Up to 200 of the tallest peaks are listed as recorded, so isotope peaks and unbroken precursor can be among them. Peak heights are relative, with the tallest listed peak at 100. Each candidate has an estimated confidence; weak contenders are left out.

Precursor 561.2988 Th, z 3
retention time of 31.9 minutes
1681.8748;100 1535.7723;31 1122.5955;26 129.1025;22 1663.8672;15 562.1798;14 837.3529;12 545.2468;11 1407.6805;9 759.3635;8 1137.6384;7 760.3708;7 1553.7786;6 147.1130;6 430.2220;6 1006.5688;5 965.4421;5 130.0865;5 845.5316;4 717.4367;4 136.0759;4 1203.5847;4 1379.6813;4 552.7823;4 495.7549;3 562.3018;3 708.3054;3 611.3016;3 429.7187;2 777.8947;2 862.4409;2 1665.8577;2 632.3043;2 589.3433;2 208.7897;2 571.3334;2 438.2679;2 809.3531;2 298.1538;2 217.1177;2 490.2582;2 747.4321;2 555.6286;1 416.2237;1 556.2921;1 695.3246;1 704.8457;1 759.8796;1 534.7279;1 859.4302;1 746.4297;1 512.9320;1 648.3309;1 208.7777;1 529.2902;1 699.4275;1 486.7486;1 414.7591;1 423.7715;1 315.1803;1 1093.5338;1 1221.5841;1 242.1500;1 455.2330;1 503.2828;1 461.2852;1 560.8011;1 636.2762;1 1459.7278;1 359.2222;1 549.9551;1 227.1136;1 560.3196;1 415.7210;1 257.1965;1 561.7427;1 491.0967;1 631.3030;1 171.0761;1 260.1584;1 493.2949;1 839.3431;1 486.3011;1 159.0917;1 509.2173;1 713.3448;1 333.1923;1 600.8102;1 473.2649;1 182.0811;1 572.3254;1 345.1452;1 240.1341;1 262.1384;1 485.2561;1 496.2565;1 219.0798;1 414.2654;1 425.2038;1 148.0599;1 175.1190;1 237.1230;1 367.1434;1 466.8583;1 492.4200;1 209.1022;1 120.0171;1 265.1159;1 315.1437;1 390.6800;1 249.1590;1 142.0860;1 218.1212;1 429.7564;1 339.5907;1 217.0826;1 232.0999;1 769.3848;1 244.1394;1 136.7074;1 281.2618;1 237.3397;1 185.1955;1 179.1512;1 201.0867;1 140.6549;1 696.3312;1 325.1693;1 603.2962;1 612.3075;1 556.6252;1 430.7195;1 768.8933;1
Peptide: SRWDYEKKQWKK 99%
Mods: none; Chemical formula: C78H116N22O20; Calculated mass: 1680.8736 Da; Matched intensity: 62%; Bonds covered: 10 of 11; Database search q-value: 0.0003; From protein: Cytochrome c oxidase subunit 4 isoform 2, mitochondrial (COX4I2, Q96KJ9); Residues: 160-171; Organism: Homo sapiens
Matched peaks: 129.1025 (y1-H2O), 130.0865 (y1-NH3), 136.0759 (imm(Y)), 147.1130 (y1), 159.0917 (imm(W)), 227.1136 (b2-NH3), 244.1394 (b2), 257.1965 (y2-H2O), 359.2222 (y5++), 414.7591 (y6-NH3++), 430.2220 (b3), 461.2852 (y3), 545.2468 (b4), 555.6286 (precursor-NH3+++), 571.3334 (y4-H2O), 572.3254 (y4-NH3), 589.3433 (y4), 611.3016 (b9++), 695.3246 (b10-H2O++), 708.3054 (b5), 717.4367 (y5), 759.8796 (b11-NH3++), 809.3531 (a6), 837.3529 (b6), 845.5316 (y6), 965.4421 (b7), 1093.5338 (b8), 1137.6384 (y8), 1203.5847 (b9-H2O), 1221.5841 (b9), 1379.6813 (a10), 1407.6805 (b10), 1535.7723 (b11), 1681.8748 (precursor)

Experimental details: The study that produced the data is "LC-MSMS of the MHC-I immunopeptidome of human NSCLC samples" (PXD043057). The sample was taken from Homo sapiens. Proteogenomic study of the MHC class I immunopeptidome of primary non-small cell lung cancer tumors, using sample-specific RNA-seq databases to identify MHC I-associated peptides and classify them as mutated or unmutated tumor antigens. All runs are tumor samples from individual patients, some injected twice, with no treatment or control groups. The peptides were measured without protease digestion. Run on orbitrap.